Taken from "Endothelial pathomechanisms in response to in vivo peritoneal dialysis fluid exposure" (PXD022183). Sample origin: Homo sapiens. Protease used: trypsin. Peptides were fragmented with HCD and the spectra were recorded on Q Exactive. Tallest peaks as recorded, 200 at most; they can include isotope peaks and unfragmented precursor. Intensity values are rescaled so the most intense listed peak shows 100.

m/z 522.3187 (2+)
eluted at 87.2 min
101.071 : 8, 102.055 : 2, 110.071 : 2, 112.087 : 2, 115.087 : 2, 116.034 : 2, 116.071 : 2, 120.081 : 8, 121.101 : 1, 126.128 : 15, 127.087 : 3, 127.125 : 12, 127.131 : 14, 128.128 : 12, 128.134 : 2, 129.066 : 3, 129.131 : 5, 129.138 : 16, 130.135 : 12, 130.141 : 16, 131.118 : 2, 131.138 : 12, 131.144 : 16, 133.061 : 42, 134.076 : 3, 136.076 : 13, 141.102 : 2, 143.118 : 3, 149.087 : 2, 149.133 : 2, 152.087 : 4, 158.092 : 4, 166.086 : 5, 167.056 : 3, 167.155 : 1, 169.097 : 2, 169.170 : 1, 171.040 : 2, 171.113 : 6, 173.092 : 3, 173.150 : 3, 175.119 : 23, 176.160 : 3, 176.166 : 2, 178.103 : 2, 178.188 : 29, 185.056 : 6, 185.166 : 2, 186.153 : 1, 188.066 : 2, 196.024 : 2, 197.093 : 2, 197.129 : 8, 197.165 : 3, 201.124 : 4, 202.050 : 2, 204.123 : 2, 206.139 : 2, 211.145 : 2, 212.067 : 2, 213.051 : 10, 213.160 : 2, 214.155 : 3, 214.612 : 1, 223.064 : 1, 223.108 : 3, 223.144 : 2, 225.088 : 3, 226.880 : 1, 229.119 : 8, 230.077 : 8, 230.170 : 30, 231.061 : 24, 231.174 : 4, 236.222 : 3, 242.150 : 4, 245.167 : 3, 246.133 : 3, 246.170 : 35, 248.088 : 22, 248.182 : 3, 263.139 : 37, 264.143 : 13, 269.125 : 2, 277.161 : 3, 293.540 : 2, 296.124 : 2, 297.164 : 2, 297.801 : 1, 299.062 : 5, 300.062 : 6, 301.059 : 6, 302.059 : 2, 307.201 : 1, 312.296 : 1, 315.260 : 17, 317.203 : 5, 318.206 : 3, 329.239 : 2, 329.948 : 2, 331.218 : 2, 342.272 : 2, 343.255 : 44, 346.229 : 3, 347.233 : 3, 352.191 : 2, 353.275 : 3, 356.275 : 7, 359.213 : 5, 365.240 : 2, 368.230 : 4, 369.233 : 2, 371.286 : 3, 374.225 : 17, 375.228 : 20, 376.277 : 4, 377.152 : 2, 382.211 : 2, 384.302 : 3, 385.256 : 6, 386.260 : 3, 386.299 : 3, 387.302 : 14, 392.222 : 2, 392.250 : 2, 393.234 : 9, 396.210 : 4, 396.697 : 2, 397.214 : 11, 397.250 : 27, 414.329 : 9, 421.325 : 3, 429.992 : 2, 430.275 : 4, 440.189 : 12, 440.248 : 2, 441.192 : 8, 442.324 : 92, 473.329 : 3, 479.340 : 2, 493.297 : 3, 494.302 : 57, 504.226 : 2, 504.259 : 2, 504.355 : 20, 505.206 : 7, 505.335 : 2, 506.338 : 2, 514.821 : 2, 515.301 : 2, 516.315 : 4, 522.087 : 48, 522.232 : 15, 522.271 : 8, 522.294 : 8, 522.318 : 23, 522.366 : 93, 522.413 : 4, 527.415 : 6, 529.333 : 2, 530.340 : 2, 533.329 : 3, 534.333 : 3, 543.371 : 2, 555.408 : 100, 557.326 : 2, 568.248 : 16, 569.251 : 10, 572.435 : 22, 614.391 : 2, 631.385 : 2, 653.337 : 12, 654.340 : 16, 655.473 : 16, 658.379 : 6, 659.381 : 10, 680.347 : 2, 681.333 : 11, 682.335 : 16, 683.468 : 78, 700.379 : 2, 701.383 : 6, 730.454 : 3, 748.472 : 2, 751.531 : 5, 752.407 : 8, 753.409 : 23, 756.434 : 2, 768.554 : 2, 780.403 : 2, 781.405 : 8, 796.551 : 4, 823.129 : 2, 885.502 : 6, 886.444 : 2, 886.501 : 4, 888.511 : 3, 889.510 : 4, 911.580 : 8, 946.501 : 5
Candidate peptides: {"[TMT6plex]-IVLQIDN": 0.95}
Formula: C44[13C]4H83N10[15N]O14 | Calculated monoisotopic mass: 1042.6226 Da | Mass error: +0.3 ppm | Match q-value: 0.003 | Measured neutral mass: 1042.623 Da
Fragment assignments:
| m/z | ion |
|---|---|
| 101.071 | immonium Q |
| 116.034 | y1-17 |
| 126.128 | reporter |
| 127.125 | reporter |
| 127.131 | reporter |
| 128.128 | reporter |
| 128.134 | reporter |
| 129.131 | reporter |
| 129.138 | reporter |
| 130.135 | reporter |
| 130.141 | reporter |
| 131.138 | reporter |
| 131.144 | reporter |
| 133.061 | y1 |
| 230.077 | y2-18 |
| 230.170 | cleaved tag |
| 231.061 | y2-17 |
| 231.174 | cleaved tag iso1 |
| 248.088 | y2 |
| 315.260 | a1 |
| 343.255 | b1 |
| 414.329 | a2 |
| 442.324 | b2 |
| 522.318 | precursor^2 |
| 527.415 | a3 |
| 555.408 | b3 |
| 655.473 | a4 |
| 683.468 | b4 |
| 701.383 | y6 |
| 768.554 | a5 |
| 796.551 | b5 |
| 911.580 | b6 |